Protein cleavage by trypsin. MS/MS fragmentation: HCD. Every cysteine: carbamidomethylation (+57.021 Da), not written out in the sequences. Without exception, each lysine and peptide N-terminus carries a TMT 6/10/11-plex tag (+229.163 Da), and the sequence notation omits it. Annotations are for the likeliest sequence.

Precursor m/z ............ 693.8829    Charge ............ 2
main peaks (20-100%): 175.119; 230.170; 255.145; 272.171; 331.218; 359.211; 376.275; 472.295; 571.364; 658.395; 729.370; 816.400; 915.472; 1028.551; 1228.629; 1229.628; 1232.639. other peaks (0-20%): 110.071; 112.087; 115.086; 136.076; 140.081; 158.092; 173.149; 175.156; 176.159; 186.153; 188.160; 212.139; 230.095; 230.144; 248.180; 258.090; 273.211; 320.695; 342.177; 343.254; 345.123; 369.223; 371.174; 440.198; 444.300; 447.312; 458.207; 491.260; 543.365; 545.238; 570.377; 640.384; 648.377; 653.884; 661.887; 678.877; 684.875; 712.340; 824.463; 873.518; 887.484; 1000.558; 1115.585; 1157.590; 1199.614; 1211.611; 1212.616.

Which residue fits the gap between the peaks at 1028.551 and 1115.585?
The difference is 87.034, which corresponds to serine (S), residue mass 87.032.

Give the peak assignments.
112.09: Imm-R-NH3
158.09: y1-NH3
175.12: y1
230.10: internal PC-CO
230.17: tag ion
255.15: y2-NH3
258.09: internal PC
272.17: y2
331.22: a1
342.18: y3-NH3
345.12: internal SPC
359.21: b1
371.17: internal PCL
444.30: a2
458.21: internal SPCL
472.30: b2
543.37: a3
571.36: b3
640.38: b4-H2O
658.40: b4
684.88: parent-H2O++
712.34: y6-NH3
729.37: y6
816.40: y7
887.48: a6
915.47: b6
1028.55: b7
1115.59: b8

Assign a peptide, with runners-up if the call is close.
1. ELVSPCLSPR (prob. 99%)

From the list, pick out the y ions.
y1, y2, y6 and y7.

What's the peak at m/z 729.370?
It is y6 at m/z 729.370: the last 6 residues (PCLSPR), charge 1+.

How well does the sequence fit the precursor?
The m/z calculates to 693.8843, so the error is -2.0 ppm.